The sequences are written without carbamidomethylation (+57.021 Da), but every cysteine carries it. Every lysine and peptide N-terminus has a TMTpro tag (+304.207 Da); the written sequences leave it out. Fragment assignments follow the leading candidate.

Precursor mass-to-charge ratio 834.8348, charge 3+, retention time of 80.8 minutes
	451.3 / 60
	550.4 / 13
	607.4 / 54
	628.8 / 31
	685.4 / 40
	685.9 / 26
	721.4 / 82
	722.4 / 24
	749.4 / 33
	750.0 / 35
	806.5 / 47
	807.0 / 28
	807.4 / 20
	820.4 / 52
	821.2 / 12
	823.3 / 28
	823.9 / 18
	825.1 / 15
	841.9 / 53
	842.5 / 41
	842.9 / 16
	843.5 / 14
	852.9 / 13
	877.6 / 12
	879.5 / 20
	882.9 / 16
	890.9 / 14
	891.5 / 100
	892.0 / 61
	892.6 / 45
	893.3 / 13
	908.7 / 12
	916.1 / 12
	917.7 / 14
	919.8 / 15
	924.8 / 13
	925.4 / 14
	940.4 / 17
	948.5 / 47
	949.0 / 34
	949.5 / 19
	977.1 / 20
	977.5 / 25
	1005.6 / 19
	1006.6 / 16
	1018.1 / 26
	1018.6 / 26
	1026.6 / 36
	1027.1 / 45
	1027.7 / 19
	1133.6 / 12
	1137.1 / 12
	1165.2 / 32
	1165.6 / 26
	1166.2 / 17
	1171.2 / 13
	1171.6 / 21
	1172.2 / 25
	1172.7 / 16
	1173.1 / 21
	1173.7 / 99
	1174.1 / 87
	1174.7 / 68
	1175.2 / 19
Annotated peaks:
451.3  y1 +K
550.4  y2 +V
607.4  y3 +G
721.4  y4 +N
820.4  y5 +V
891.5  y6 +A
1005.6  y7 +N
1133.6  y8 +Q
628.8  b5++
685.4  b6++ +I
749.4  b7++ +Q
806.5  b8++ +N
841.9  b9++ +A
948.5  b11++ +VN
977.5  b12++ +G
1027.1  b13++ +V
722.4  y4 M+1
Leading candidate: YLNKEIQNAVNGVK [99%]
Modified residues: only the fixed ones; Formula: C94[13C]21H191N23[15N]6O31; Theoretical neutral mass: 2501.4787 Da; Mass error: +1.5 ppm; Explained intensity: 38%; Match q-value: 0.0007; Residues the ladder does not order: Y1-E5

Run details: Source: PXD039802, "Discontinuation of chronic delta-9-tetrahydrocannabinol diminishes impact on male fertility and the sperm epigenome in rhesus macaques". The sample is from Macaca mulatta. Experimental condition: run type: fraction series; material: seminal fluid; mixed conditions: pre-THC, moderate THC, heavy THC and post-discontinuation samples plus pooled reference. The digest was prepared with trypsin. Recorded on Orbitrap Fusion. The fragment scans are low resolution (about ±0.5 m/z).